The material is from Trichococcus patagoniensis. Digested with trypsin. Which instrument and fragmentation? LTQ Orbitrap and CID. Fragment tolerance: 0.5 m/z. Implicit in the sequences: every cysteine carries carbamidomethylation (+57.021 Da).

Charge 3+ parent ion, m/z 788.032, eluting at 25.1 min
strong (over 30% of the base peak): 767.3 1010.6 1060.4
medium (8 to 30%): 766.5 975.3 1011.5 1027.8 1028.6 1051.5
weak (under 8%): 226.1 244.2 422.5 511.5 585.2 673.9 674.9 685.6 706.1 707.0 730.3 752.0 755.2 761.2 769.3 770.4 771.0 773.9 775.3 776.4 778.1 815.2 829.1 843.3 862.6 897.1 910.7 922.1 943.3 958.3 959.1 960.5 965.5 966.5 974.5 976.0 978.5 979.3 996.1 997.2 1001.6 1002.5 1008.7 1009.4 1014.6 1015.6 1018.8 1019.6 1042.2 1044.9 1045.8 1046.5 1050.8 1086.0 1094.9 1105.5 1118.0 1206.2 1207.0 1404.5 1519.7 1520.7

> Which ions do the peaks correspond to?
244.2 [y2 +PK], 843.3 [y7], 958.3 [y8 +D], 730.3 [y19^3], 1519.7 [b14], 829.1 [b15^2 +H], 910.7 [b16^2 +Y], 975.3 [b17^2 +E], 1010.6 [b18^2 +A], 1060.4 [b19^2 +V], 1001.6 [b18-H2O^2], 959.1 [y8 M+1], 1520.7 [b14 M+1]

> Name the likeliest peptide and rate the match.
* SSTQGRGTFSM(ox)TFDHYEAVPK (prob. 0.99)